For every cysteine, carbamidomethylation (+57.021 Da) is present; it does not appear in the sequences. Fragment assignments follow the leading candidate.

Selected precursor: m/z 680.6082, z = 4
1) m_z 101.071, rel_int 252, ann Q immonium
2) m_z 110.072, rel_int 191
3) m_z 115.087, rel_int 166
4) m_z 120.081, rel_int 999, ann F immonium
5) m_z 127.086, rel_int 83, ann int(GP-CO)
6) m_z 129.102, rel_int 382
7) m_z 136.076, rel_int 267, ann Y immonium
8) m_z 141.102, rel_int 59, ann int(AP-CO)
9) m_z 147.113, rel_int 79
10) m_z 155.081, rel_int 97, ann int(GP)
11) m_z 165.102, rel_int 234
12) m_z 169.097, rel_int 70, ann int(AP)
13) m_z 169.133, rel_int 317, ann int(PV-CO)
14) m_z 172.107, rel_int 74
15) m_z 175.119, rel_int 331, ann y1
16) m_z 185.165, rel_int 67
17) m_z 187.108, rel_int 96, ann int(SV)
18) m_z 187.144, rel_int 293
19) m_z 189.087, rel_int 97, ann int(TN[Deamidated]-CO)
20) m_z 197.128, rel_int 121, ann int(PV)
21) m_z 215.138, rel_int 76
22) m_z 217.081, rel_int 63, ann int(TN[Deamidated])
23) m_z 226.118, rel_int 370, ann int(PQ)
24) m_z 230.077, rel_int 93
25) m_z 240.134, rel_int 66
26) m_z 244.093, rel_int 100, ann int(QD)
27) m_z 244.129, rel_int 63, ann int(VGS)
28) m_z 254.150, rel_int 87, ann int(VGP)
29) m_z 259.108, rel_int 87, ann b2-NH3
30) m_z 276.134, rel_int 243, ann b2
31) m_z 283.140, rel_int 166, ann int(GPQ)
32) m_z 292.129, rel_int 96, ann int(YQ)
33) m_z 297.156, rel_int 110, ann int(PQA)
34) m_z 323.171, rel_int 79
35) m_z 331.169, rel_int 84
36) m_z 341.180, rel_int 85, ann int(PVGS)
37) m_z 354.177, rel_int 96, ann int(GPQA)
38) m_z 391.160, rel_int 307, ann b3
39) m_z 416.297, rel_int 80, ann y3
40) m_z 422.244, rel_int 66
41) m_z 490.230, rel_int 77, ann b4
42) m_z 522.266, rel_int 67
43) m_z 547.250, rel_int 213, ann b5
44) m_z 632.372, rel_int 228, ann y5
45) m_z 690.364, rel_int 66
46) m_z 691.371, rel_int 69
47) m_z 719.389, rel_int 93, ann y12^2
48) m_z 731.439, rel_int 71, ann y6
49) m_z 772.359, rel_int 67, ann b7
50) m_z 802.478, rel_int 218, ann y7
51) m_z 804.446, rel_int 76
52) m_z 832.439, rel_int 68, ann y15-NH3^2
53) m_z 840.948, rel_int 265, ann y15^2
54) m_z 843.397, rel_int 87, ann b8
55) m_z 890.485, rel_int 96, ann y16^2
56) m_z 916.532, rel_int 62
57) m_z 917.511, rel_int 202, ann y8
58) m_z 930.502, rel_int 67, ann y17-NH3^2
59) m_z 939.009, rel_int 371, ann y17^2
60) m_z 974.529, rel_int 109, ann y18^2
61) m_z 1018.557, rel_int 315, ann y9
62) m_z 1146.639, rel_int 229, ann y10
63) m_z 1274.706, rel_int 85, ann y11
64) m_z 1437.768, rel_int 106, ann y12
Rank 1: FQDVGPQAPVGSVYQKTN[Deamidated]AVSEIKR, 0.99
Theoretical neutral mass: 2718.3977 Da
Precursor mass error: +2.2 ppm
Share of listed intensity explained: 77%
Backbone bonds with an ion: 18 of 24

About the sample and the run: This sample is of Homo sapiens origin. Conditions of this sample: material: peripheral blood mononuclear cells; treatment: untreated control; extract: nuclear proteins; method: Q Exactive LC-MS/MS. Digestion was done with trypsin. Method used for fragmentation: HCD.